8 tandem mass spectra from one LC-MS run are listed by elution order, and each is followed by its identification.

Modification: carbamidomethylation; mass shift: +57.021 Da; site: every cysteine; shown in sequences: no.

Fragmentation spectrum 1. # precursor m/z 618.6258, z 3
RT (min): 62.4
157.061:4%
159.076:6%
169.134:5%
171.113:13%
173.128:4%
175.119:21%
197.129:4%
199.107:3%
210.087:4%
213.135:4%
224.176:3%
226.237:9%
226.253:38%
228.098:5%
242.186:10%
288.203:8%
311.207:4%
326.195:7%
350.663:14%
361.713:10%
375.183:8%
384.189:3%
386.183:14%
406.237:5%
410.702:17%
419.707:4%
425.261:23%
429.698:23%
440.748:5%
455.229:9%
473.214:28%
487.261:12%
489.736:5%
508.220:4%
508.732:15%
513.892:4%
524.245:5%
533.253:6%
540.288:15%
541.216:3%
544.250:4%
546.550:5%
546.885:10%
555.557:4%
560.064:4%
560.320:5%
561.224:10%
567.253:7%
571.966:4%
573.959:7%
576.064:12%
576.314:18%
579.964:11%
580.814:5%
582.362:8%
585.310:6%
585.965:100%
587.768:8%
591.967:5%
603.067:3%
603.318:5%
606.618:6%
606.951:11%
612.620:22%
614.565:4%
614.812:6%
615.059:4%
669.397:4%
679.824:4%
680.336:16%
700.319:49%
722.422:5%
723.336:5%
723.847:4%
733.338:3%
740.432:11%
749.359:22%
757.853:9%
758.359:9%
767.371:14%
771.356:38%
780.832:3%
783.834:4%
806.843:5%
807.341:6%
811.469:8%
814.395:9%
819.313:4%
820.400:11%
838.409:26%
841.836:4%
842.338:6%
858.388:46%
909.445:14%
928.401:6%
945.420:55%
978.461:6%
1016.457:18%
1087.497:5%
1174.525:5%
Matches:
* KLS[Phospho]SALSAASSACDHIR (good)
* KLSS[Phospho]ALSAASSACDHIR (speculative)
Localization is not certain.
Ion assignments (best match): int SA (159.076); y1 (175.119); y3(2+) (213.135); b2-18 (224.176); b2 (242.186); y2 (288.203); b3-98 (311.207); y5(2+) (350.663); b7-18(2+) (375.183); b7(2+) (384.189); y6(2+) (386.183); b9-98(2+) (406.237); b8-18(2+) (410.702); b8(2+) (419.707); y3 (425.261); y7(2+) (429.698); b9(2+) (455.229); y8(2+) (473.214); b10-18(2+) (489.736); y9(2+) (508.732); b11-18(2+) (533.253); y4 (540.288); y10(2+) (544.250); b5 (567.253); b6-98 (582.362); parent-98(3+) (585.965); y11(2+) (587.768); parent-18(3+) (612.620); b7-98 (669.397); y13(2+) (679.824); b6 (680.336); y5 (700.319); y14(2+) (723.336); b8-98 (740.432); b7-18 (749.359); y15-98(2+) (757.853); y15-98(2+) iso1 (758.359); b7 (767.371); y6 (771.356); b15(2+) (783.834); y15(2+) (806.843); y15(2+) iso1 (807.341); b9-98 (811.469); y16-98(2+) (814.395); b8-18 (820.400); b8 (838.409); y7 (858.388); b9 (909.445); y8-17 (928.401); y8 (945.420); b10-18 (978.461); y9 (1016.457); y10 (1087.497); y11 (1174.525)

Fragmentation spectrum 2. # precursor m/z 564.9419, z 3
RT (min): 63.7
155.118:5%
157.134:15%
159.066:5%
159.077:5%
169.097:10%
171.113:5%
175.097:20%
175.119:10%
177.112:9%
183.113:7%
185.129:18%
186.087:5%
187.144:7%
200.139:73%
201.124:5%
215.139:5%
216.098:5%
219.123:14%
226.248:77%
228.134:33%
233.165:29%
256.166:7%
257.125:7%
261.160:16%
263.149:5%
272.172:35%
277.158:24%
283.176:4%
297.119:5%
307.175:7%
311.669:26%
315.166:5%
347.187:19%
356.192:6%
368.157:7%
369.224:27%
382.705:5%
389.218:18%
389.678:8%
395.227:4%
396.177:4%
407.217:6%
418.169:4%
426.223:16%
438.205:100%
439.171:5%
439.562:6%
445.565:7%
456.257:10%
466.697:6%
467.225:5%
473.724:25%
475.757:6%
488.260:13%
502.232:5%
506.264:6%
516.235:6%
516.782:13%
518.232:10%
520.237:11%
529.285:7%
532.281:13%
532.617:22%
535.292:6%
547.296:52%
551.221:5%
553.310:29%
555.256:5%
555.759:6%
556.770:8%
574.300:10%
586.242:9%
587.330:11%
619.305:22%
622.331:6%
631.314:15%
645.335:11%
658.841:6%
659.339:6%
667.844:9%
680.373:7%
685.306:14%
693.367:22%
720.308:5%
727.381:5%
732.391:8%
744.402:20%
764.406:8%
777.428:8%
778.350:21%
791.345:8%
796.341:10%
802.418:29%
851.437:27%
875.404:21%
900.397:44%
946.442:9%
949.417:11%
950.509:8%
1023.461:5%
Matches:
* FLQNAAVSAAS[Phospho]PSPPR (firm)
Ion assignments: y1 (175.119); a2 (233.165); int NAA (257.125); b2 (261.160); y2 (272.172); y5(2+) (277.158); y6-98(2+) (311.669); y7-98(2+) (347.187); int LQN (356.192); y3 (369.224); y8-98(2+) (382.705); b3 (389.218); y7(2+) (396.177); y9-98(2+) (426.223); y4 (456.257); y9-17(2+) (466.697); y10-98(2+) (475.757); y10-17(2+) (516.235); parent-98(3+) (532.281); parent-98(3+) iso1 (532.617); y5 (553.310); b5 (574.300); y6-98 (622.331); b6 (645.335); y14-98(2+) (667.844); y7-98 (693.367); y6 (720.308); b7-17 (727.381); b7 (744.402); y8-98 (764.406); y7 (791.345); y9-98 (851.437); y9 (949.417); y10-98 (950.509)

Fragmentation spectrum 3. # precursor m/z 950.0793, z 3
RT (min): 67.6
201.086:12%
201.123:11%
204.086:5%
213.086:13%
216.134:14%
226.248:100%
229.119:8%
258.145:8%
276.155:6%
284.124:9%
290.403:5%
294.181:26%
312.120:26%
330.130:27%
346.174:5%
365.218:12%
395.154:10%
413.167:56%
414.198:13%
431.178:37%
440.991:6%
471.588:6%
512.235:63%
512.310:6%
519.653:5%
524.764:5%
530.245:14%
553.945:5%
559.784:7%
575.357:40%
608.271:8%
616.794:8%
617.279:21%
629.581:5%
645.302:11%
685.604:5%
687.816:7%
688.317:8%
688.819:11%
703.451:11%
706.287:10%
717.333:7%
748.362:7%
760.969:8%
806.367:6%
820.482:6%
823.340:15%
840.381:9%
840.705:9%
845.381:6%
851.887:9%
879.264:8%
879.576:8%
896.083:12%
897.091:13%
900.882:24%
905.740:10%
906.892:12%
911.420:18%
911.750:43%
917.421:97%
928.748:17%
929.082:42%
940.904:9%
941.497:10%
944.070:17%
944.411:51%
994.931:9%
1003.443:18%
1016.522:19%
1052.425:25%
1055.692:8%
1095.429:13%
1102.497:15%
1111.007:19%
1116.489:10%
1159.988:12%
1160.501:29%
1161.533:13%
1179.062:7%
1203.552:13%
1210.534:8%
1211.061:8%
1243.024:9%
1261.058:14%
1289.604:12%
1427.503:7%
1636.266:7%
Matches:
* [Acetyl]-GTETVSKPVM[Oxidation]DNGSGDS[Phospho]DDDKPLAFK (firm)
Ion assignments: b2 (201.086); int TV (201.123); int SK (216.134); y2 (294.181); b3-18 (312.120); b3 (330.130); y3 (365.218); b4-18 (413.167); b4 (431.178); b5-18 (512.235); y9(2+) (524.764); b5 (530.245); y5 (575.357); y10(2+) (608.271); y11-98(2+) (616.794); b6 (617.279); y12-98(2+) (645.302); b13(2+) (687.816); b13(2+) iso1 (688.317); y13-98(2+) (688.819); y6 (703.451); y14-98(2+) (717.333); y15(2+) (823.340); parent-98(3+) (917.421); parent-64(3+) (928.748); parent-64(3+) iso1 (929.082); b9 (941.497); parent-18(3+) (944.070); parent-17(3+) (944.411); y19-98(2+) (1003.443); y19(2+) (1052.425); y21-98(2+) (1111.007); y20(2+) (1116.489); y21(2+) (1159.988); b11 (1203.552); y23-98(2+) (1211.061); y12-98 (1289.604)

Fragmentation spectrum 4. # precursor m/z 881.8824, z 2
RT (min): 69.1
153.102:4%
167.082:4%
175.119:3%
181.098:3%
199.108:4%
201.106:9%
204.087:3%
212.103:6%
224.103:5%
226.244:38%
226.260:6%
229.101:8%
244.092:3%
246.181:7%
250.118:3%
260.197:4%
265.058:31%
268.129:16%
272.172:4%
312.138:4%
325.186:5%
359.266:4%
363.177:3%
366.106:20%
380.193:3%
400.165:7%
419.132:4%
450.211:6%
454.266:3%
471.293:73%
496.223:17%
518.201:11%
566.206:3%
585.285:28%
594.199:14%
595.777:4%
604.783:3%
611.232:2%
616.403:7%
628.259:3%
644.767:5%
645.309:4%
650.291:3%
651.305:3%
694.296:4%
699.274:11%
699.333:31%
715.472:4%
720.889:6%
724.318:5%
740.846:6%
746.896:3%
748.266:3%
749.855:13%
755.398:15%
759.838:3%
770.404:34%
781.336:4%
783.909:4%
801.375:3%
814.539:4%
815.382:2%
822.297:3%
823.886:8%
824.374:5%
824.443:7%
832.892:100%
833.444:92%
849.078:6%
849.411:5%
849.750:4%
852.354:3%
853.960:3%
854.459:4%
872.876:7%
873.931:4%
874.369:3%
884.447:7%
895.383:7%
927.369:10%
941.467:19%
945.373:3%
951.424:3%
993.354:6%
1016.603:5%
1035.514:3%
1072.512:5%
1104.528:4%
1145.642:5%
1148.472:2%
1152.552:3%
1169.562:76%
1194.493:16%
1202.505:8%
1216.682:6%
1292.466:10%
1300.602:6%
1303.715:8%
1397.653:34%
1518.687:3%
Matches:
* S[Phospho]PTPMPMGNPSDPNLK (firm)
Ion assignments: b2-98 (167.082); int PT-18 (181.098); int PT (199.108); int PM-28 (201.106); int NP (212.103); int PM (229.101); y2 (260.197); b2 (265.058); b3-98 (268.129); int PNL (325.186); b3 (366.106); int PMGN (400.165); y4-17 (454.266); y4 (471.293); b5-98 (496.223); a5 (566.206); y11(2+) (585.285); b5 (594.199); int PMPMGN (628.259); y13(2+) (699.333); b7-98 (724.318); y14-18(2+) (740.846); y14(2+) (749.855); y7 (770.404); b8-98 (781.336); b7 (822.297); parent-98(2+) (832.892); parent-18(2+) (872.876); y8 (884.447); b9-98 (895.383); y9 (941.467); b9 (993.354); y10 (1072.512); y11 (1169.562); b12-98 (1194.493); b12 (1292.466); y12 (1300.602); y13 (1397.653)

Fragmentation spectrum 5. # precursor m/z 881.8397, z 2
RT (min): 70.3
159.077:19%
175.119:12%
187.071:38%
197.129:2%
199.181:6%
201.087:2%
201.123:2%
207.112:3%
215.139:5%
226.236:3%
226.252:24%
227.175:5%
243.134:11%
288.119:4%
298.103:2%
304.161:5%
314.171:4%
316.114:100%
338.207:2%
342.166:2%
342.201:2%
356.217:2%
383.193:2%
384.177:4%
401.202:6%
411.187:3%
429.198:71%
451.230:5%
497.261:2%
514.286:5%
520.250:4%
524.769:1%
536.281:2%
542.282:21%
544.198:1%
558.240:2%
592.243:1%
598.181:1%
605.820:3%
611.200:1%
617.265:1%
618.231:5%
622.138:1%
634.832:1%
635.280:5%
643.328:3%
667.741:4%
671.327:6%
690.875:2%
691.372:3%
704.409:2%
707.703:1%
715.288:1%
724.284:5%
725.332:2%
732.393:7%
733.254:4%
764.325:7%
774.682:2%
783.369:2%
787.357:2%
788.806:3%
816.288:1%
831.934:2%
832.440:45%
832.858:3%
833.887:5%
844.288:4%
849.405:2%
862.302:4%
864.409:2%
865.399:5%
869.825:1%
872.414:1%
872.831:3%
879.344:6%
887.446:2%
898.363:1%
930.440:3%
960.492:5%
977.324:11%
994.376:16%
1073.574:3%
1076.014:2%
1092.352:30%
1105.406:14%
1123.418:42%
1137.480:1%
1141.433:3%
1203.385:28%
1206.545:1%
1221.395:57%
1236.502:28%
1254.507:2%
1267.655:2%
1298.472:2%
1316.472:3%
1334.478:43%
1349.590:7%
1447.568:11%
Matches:
* DAELIEDDEDS[Phospho]FER (firm)
Ion assignments: a2 (159.077); y1 (175.119); b2 (187.071); int LI-28 (199.181); int AE (201.087); int EL-28 (215.139); int LI (227.175); int EL (243.134); a3 (288.119); b3-18 (298.103); y2 (304.161); int AEL (314.171); b3 (316.114); int ELI-18 (338.207); int ELI (356.217); a4 (401.202); b4-18 (411.187); b4 (429.198); y3 (451.230); a5 (514.286); y4-98 (520.250); b5 (542.282); y9(2+) (611.200); y4 (618.231); y5-98 (635.280); a6 (643.328); y10(2+) (667.741); b6 (671.327); y11(2+) (724.284); y5 (733.254); y6-98 (764.325); y12(2+) (788.806); parent-98(2+) (832.858); y6-18 (844.288); y6 (862.302); parent-18(2+) (872.831); y7-98 (879.344); y7 (977.324); y8-98 (994.376); y8 (1092.352); y9-98 (1123.418); y9-18 (1203.385); y9 (1221.395); y10-98 (1236.502); y10-18 (1316.472); y10 (1334.478); y11-98 (1349.590); y11 (1447.568)

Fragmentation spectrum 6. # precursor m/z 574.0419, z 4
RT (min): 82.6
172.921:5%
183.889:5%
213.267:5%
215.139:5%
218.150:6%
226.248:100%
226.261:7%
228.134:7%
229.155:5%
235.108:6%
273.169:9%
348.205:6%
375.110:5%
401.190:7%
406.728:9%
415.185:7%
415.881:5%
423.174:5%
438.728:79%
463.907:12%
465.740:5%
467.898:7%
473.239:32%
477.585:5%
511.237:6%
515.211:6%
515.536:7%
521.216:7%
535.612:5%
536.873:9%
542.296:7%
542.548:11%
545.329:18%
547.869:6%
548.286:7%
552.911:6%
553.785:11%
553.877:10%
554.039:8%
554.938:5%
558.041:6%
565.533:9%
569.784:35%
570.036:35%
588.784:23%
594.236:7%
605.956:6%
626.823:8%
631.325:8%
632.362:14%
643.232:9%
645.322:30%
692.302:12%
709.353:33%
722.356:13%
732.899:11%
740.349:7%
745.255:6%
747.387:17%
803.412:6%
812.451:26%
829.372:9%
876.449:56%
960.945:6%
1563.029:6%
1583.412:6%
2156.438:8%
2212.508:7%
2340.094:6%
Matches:
* KFDWDHPLHLQPM[Oxidation]SPTTVK (good)
Ion assignments: y2-17 (229.155); y5(2+) (273.169); int HPL (348.205); y8-64(2+) (406.728); b6(2+) (415.185); y8(2+) (438.728); b11(3+) (473.239); y5 (545.329); parent-64(4+) (558.041); parent-17(4+) (569.784); parent-17(4+) iso1 (570.036); b9(2+) (588.784); y6 (632.362); b10(2+) (645.322); b5 (692.302); b11(2+) (709.353); y18(3+) (722.356); y13(2+) (732.899); y8-64 (812.451); y8 (876.449)

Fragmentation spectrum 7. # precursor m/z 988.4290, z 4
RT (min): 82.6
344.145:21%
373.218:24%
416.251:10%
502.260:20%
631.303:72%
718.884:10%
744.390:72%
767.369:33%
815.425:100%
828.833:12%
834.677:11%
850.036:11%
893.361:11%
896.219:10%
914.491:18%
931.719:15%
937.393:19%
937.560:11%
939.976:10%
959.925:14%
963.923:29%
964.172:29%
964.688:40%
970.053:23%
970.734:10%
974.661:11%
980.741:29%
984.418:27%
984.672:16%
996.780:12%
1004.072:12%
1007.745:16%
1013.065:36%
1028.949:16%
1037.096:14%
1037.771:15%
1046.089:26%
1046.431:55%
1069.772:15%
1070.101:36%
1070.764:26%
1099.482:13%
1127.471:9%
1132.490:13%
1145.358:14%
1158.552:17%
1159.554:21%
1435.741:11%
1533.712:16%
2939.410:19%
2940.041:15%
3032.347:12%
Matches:
* DDLVDKYS[Phospho]LQEDQHQPQHEDYEDEVAIEETPR (good)
* DDLVDKY[Phospho]SLQEDQHQPQHEDYEDEVAIEETPR (speculative)
Localization is not certain.
Ion assignments (best match): b3 (344.145); y3 (373.218); y4 (502.260); y5 (631.303); y6 (744.390); y7 (815.425); y8 (914.491); b22(3+) (931.719); parent-98(4+) (963.923); parent-98(4+) iso1 (964.172); b23(3+) (970.053); b24(3+) (1013.065); y17(2+) (1028.949); b25(3+) (1046.089); b25(3+) iso1 (1046.431); b26(3+) (1069.772); b26(3+) iso1 (1070.101); y10 (1158.552); b10-98 (1159.554)

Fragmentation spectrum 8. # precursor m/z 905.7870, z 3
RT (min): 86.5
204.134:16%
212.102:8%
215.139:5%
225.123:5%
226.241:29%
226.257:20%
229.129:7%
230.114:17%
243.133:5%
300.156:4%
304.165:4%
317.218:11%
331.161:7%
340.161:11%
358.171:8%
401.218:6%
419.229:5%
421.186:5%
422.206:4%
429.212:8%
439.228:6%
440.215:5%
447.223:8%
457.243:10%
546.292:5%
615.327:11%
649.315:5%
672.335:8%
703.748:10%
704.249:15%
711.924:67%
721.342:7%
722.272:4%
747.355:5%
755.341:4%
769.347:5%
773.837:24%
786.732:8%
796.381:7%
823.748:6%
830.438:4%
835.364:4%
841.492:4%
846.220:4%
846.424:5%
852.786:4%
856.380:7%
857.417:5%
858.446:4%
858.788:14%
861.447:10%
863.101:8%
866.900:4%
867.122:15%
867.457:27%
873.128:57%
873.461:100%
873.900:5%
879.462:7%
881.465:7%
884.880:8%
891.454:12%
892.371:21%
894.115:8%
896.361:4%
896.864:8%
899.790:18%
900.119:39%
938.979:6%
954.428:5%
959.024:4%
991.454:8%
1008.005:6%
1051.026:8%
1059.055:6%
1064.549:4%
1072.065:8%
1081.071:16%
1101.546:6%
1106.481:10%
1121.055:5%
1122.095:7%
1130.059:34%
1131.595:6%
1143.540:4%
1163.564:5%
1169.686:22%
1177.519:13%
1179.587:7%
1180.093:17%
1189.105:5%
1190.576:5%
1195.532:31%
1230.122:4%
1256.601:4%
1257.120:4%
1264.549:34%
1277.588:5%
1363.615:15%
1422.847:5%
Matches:
* GATQVGTSHDATS[Phospho]PRPSIQLNSLLGK (good)
Ion assignments: y2 (204.134); b3-18 (212.102); b3 (230.114); y3 (317.218); b4-18 (340.161); b4 (358.171); b5-18 (439.228); b5-17 (440.215); b5 (457.243); y13(2+) (711.924); b15(2+) (773.837); y24(3+) (863.101); parent-98(3+) (873.128); parent-98(3+) iso1 (873.461); y16(2+) (881.465); parent-18(3+) (899.790); parent-17(3+) (900.119); y17(2+) (938.979); b10 (954.428); y19(2+) (1051.026); y21-98(2+) (1081.071); y20(2+) (1101.546); y21-18(2+) (1121.055); y21(2+) (1130.059); b22(2+) (1143.540); y11 (1169.686); y22(2+) (1179.587); y22(2+) iso1 (1180.093); b13-98 (1195.532); b24(2+) (1256.601); y13 (1422.847)
Looks chimeric with: EIGFVSADVGLDADNCK, 2+, precursor 905.42. Ions: b2 (243.133); b3 (300.156); y3 (421.186); b4 (447.223); b5 (546.292); y6 (722.272); y7 (835.364); y9 (991.454); y10 (1106.481); y11 (1177.519); y12 (1264.549); y13 (1363.615)

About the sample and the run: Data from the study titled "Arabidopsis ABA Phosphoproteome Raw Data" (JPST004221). Source species: Arabidopsis thaliana. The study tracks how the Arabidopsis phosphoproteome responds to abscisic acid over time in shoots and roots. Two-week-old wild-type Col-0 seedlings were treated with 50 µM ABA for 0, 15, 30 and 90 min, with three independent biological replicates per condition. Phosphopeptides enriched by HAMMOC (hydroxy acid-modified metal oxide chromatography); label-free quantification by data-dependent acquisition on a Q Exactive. Digestion: trypsin. MS/MS on Q Exactive, fragmentation by HCD.